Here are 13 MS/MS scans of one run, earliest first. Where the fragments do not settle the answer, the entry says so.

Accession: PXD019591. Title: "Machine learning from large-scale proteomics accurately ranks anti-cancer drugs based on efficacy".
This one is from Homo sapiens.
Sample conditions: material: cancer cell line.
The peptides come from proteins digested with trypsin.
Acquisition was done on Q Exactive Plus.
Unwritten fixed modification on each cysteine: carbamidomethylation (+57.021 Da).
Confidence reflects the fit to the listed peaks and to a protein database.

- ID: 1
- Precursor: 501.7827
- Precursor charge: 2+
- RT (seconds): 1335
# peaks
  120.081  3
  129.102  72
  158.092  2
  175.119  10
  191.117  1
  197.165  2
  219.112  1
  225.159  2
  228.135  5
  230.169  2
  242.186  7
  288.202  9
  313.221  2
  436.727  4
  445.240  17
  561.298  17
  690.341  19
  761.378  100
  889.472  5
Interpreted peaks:
y1	175.119
y2	288.202
y5	561.298
y6	690.341
y7	761.378
y8	889.472
y8^2	445.240
b2	242.186
b3	313.221
y1-NH3	158.092
y8-NH3^2	436.727
b2-NH3	225.159
Peptide candidates:
- LKAEGSEIR, 99%
Matched intensity: 69% | Species: Homo sapiens | Neutral mass: 1001.551 Da | Residues whose order the peaks leave open: G5-E7

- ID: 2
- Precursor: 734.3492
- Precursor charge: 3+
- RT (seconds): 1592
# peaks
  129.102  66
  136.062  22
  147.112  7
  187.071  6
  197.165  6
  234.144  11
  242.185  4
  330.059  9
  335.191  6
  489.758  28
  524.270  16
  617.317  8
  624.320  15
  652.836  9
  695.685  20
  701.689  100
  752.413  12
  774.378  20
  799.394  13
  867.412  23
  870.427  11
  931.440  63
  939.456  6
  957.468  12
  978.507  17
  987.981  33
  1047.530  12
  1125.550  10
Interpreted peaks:
y1	147.112
y2	234.144
y3	335.191
y6	624.320
y7	752.413
y9	978.507
y9^2	489.758
b2	242.185
b9	799.394
b10	870.427
b11	957.468
y1-H2O	129.102
y10-H3PO4	1047.530
y10-H3PO4^2	524.270
y12-H3PO4^2	617.317
y13-H3PO4^2	652.836
y16-H3PO4^2	774.378
y18-H3PO4^2	867.412
y20-H3PO4^2	931.440
y21-H3PO4^2	987.981
b11-H2O	939.456
b13-H3PO4	1125.550
precursor-H3PO4^3	701.689
internal GE	187.071
Peptide candidates:
- KLGAGEGGEASVS[+79.9663]PEKTSTTSK, 98%
Matched intensity: 90% | Species: Homo sapiens | Neutral mass: 2200.026 Da | Residues whose order the peaks leave open: K1-L2, G3-E9, V12-S13, P14-E15, T17-T19

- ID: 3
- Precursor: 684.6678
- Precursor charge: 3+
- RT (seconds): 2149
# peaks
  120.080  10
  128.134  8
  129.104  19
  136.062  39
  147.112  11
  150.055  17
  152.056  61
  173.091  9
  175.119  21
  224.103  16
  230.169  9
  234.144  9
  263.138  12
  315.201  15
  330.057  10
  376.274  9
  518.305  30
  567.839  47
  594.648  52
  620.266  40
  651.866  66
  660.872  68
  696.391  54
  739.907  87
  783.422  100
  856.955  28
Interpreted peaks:
y1	175.119
y9^2	518.305
y10^2	567.839
y12^2	660.872
y13^2	696.391
y14^2	739.907
y15^2	783.422
y16^2	856.955
b2	173.091
y12-H2O^2	651.866
Imm-F	120.080
Peptide candidates:
- ATS[+79.9663]FSSAGEVPKPRPPSTR, 85%
- AT[+79.9663]SFSSAGEVPKPRPPSTR, 10%
Matched intensity: 61% | Species: Homo sapiens | Neutral mass: 2050.982 Da | Residues whose order the peaks leave open: A1-T2, G8-E9, P11-T18

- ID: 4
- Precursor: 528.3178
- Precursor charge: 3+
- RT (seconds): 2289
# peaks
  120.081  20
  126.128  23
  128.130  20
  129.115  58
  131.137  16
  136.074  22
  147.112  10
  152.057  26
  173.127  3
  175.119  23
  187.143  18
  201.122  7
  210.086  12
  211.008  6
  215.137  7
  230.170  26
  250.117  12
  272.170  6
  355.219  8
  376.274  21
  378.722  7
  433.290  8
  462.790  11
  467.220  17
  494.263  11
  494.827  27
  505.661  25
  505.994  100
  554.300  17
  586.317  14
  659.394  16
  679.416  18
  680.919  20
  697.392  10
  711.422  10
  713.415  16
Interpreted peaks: -
Peptide candidates: unidentified
Neutral mass: 1581.932 Da

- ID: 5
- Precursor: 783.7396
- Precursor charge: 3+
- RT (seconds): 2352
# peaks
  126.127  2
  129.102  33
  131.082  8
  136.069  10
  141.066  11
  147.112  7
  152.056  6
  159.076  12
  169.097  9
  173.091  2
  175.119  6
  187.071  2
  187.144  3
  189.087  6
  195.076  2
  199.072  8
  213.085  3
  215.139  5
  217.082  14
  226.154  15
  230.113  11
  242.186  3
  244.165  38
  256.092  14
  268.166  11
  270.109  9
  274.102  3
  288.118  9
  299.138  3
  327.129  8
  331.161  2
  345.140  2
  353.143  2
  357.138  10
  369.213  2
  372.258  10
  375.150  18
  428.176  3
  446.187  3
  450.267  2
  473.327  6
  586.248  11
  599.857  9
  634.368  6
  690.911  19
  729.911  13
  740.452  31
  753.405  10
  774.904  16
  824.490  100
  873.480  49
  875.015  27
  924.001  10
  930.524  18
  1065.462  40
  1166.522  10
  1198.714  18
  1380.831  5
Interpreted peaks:
y1	147.112
y2	244.165
y3	372.258
y11	1198.714
y11^2	599.857
y16^2	873.480
y17^2	924.001
b2	159.076
b3	274.102
b4	375.150
y1-H2O	129.102
y2-H2O	226.154
y12-H3PO4^2	634.368
y13-H3PO4^2	690.911
y14-H3PO4^2	740.452
y16-H3PO4^2	824.490
y17-H3PO4^2	875.015
b2-H2O	141.066
b3-H2O	256.092
b4-H2O	357.138
b6-H2O	586.248
a2	131.082
internal PA	169.097
internal AT	173.091
internal TL-CO	187.144
internal TD-CO	189.087
internal TD-H2O	199.072
internal TL	215.139
internal TD	217.082
internal TQ	230.113
internal LK	242.186
internal PAV	268.166
internal DTQ-H2O	327.129
internal TQT	331.161
internal DTQ	345.140
internal TPAV	369.213
internal TDTQ	446.187
Peptide candidates:
- GTDTQTPAVLS[+79.9663]PSKTQATLKPK, 99%
Matched intensity: 76% | Species: Homo sapiens | Neutral mass: 2348.197 Da | Residues whose order the peaks leave open: G1-T2, P7-S11, P12-L19

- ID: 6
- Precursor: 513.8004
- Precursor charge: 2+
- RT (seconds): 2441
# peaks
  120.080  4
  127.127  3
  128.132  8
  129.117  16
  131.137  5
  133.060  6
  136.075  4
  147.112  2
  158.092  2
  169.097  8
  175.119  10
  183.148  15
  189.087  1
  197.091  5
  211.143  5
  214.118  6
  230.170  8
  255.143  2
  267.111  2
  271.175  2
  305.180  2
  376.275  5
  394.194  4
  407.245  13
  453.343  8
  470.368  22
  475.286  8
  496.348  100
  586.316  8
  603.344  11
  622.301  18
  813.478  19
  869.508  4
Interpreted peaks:
y1	147.112
y3	305.180
y5	475.286
y6	603.344
y8	813.478
y8^2	407.245
b2	214.118
y6-NH3	586.316
b2-NH3	197.091
Peptide candidates:
- VNPIQGLASK, 90%
Matched intensity: 22% | Species: Homo sapiens | Neutral mass: 1025.586 Da | Residues whose order the peaks leave open: V1-N2, P3-I4, G6-L7, A8-S9

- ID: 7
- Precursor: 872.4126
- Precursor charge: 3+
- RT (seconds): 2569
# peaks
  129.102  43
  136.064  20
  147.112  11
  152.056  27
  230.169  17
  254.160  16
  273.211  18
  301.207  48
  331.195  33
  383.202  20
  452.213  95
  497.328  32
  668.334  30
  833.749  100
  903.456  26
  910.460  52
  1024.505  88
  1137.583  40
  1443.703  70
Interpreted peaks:
y1	147.112
y3	331.195
b2	254.160
b3	383.202
b6	668.334
b8	910.460
b9	1024.505
b10	1137.583
y1-H2O	129.102
Peptide candidates:
- RPEPSTLENITDDKYATVSS[+79.9663]PSK, 40%
- RPEPSTLENITDDKY[+79.9663]ATVSSPSK, 15%
- RPEPSTLENITDDKYATVS[+79.9663]SPSK, 15%
- RPEPSTLENITDDKYAT[+79.9663]VSSPSK, 10%
- anything else, 20%
Species: Homo sapiens | Neutral mass: 2614.216 Da

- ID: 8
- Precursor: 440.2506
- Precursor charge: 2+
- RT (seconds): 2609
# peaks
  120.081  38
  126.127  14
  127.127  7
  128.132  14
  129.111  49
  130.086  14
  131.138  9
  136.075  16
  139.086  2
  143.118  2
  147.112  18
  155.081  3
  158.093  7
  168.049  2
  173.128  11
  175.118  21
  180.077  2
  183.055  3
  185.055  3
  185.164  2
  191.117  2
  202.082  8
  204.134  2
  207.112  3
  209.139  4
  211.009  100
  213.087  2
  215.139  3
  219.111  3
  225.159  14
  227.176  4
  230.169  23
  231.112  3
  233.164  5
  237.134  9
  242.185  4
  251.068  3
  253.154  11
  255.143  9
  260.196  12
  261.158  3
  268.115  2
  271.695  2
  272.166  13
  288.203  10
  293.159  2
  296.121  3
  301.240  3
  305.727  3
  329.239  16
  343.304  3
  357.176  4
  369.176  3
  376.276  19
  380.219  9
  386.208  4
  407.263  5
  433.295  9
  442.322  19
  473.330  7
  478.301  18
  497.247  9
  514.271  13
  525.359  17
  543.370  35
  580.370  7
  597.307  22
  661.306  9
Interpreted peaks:
y1	147.112
y2	260.196
y3	407.263
y4	478.301
b2	202.082
y1-NH3	130.086
y2-H2O	242.185
b2-NH3	185.055
Imm-F	120.081
Peptide candidates:
- SNSLAFIK, 80%
- anything else, 20%
Neutral mass: 878.487 Da

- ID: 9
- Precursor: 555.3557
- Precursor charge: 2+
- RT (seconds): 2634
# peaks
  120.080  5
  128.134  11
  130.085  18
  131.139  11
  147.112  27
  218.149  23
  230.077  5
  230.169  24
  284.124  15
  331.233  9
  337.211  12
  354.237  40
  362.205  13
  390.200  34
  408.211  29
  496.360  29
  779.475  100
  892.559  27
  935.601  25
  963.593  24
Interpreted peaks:
y1	147.112
y2	218.149
y3	331.233
b7	779.475
b8	892.559
b9	963.593
y1-NH3	130.085
a9	935.601
Peptide candidates:
- DIRALIPLAK, 85%
- anything else, 15%
Matched intensity: 53% | Species: Homo sapiens | Neutral mass: 1108.697 Da | Residues whose order the peaks leave open: D1-P7

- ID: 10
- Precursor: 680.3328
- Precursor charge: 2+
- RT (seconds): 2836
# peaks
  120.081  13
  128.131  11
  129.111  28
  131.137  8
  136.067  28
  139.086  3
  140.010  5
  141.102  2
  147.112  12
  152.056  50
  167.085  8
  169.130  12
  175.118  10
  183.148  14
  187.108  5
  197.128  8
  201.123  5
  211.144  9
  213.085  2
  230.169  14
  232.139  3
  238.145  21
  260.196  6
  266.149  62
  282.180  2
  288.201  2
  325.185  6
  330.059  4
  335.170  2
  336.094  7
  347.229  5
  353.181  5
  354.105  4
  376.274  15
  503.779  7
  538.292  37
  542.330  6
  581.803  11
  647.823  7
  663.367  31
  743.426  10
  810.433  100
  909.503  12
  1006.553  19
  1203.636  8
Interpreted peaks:
y1	147.112
y2	260.196
y3	347.229
y7	663.367
y8	810.433
y9	909.503
y10	1006.553
y10^2	503.779
b2	187.108
b3	354.105
y11-H3PO4^2	538.292
y12-H3PO4^2	581.803
b3-H2O	336.094
b4-H3PO4	353.181
internal PV	197.128
internal SI	201.123
Imm-F	120.081
Peptide candidates:
- VSS[+79.9663]PVFGATSSIK, 99%
Matched intensity: 45% | Species: Homo sapiens | Neutral mass: 1358.651 Da | Residues whose order the peaks leave open: V1-S2, G7-S10

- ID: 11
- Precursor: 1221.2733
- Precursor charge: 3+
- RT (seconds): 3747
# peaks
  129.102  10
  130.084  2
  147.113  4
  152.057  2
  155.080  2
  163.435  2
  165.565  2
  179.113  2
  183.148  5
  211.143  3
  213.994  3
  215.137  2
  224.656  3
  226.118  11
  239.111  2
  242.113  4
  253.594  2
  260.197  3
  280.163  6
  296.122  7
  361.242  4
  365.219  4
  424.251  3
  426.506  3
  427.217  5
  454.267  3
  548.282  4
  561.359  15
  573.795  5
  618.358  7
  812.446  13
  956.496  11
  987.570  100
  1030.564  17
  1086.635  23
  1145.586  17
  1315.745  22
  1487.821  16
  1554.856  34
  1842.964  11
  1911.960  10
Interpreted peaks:
y1	147.113
y2	260.197
y3	361.242
y5	561.359
y9	987.570
y10	1086.635
y12	1315.745
y14	1487.821
y17	1842.964
y1-H2O	129.102
y1-NH3	130.084
y18-H3PO4^2	956.496
b2-H2O	155.080
b3-H3PO4	242.113
b10-H3PO4	1030.564
b15-H3PO4	1554.856
internal PL-CO	183.148
internal PL	211.143
internal LT	215.137
internal PSLE	427.217
internal PVEK	454.267
Peptide candidates:
- TAS[+79.9663]PLPLRPDAPVEKS[+79.9663]PEETATQVPSLESLTLK, 60%
- T[+79.9663]ASPLPLRPDAPVEKS[+79.9663]PEETATQVPSLESLTLK, 30%
Species: Homo sapiens | Neutral mass: 3660.798 Da

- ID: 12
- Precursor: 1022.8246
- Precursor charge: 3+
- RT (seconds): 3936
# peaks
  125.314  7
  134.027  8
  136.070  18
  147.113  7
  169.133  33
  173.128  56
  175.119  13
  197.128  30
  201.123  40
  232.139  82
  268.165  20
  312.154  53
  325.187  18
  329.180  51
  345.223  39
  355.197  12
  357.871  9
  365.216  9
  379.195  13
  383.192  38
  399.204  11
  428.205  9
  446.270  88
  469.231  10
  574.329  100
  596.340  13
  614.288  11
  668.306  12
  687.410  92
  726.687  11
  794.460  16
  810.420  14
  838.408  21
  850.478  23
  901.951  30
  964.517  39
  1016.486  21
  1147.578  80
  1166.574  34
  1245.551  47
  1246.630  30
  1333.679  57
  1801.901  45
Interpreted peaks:
y1	175.119
y2	232.139
y3	345.223
y4	446.270
y5	574.329
y6	687.410
y7	850.478
y8	964.517
y10	1245.551
b2	201.123
b3	329.180
b6	596.340
b12	1166.574
y10-H3PO4	1147.578
y12-H3PO4	1333.679
y17-H3PO4^2	901.951
b3-NH3	312.154
a2	173.128
internal PV-CO	169.133
internal PV	197.128
internal PVA	268.165
internal VQP	325.187
internal PDGL	383.192
internal PVAM	399.204
Peptide candidates:
- TVQPVAMGPDGLPVDASSVS[+79.9663]NNYIQTLGR, 99%
Matched intensity: 79% | Species: Homo sapiens | Neutral mass: 3065.452 Da | Residues whose order the peaks leave open: T1-V2, P4-A6, M7-L12, P13-V19, S20-N21

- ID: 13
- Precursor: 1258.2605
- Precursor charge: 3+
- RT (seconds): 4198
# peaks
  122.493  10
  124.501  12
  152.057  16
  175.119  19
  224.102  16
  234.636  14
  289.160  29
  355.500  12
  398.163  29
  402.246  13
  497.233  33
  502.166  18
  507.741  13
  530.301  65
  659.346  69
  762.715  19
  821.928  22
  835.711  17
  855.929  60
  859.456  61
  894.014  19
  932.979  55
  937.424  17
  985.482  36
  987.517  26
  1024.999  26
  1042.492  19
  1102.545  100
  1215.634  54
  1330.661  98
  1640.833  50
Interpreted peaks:
y1	175.119
y2	289.160
y3	402.246
y4	530.301
y5	659.346
y7	859.456
y8	987.517
y9	1102.545
y10	1215.634
y11	1330.661
b10	985.482
b11	1042.492
y15-H3PO4^2	855.929
y17-H3PO4^2	932.979
y19-H3PO4^2	1024.999
internal PGDQ	398.163
internal PGDQV	497.233
Peptide candidates:
- FPGDQVVNGAGPELSTGPSPGS[+79.9663]PTLDIDQSIEQLNR, 80%
- FPGDQVVNGAGPELSTGPSPGSPT[+79.9663]LDIDQSIEQLNR, 5%
- anything else, 15%
Species: Homo sapiens | Neutral mass: 3771.760 Da